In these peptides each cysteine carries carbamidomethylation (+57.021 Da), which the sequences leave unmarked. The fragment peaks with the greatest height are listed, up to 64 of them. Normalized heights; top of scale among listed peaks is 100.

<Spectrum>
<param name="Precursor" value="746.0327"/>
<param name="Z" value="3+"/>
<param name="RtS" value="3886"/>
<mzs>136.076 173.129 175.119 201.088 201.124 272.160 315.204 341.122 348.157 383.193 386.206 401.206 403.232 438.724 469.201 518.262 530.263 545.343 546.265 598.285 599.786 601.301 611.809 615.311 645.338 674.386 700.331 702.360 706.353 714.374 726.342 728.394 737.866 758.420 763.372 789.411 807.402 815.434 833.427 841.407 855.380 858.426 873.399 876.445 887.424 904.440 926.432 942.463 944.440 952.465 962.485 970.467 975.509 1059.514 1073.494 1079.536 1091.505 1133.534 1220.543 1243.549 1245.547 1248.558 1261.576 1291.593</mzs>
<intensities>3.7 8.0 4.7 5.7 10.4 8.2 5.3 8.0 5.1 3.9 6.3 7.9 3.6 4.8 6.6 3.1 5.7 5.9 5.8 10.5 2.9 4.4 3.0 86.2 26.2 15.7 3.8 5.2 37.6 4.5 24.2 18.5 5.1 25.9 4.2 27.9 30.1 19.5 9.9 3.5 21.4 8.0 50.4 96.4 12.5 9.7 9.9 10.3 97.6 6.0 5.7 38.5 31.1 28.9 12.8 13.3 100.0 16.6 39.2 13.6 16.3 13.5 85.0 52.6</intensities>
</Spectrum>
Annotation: {"y7": 876.445, "b11": 1261.576, "y8": 975.509, "b9": 1059.514, "y6": 789.411, "b5": 645.338, "b6": 758.420, "b7": 815.434, "y5": 674.386, "b11-H2O": 1243.549, "y7-H2O": 858.426, "y6-H2O^2+": 386.206, "y4": 545.343, "b4": 546.265, "b9^2+": 530.263, "y7^2+": 438.724, "y1": 175.119, "imm Y": 136.076}
Call: ERPYVLGEDSDVSDEEKLR, 99%
Mods: none; Theoretical neutral mass: 2235.0655 Da; Share of listed intensity explained: 33%; Cleavages seen: 11 of 18; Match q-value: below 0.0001; Source protein: holo-[acyl-carrier-protein] synthase (BN1205_031430, B9PZJ0); Observed mass: 2235.076 Da; Order not fixed by the main ion series: E1-Y4, E8-D9, S10-D11, E16-L18
Looks chimeric with: SLAEFAEEPDQQK [z=2] - b2 201.124, b3 272.160, b4 401.206, y3 403.232, y4 518.262, y5 615.311, y7 873.399, y8 944.440, y9 1091.505, y10 1220.543, y11 1291.593

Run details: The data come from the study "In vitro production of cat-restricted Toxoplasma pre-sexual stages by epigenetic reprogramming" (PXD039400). The study's record names Homo sapiens and Toxoplasma gondii RH. The sample: strain: RH AP2XII-1 mAID / AP2XI-2 mAID; material: infected human foreskin fibroblast cells; genotype: AP2XII-1 and AP2XI-2 conditional double knockdown (auxin-inducible degron); treatment: indole-3-acetic acid (AP2 depletion); time: 48 h; medium: DMEM with 10% fetal bovine serum. Digest: trypsin. The spectra were recorded on Q Exactive HF.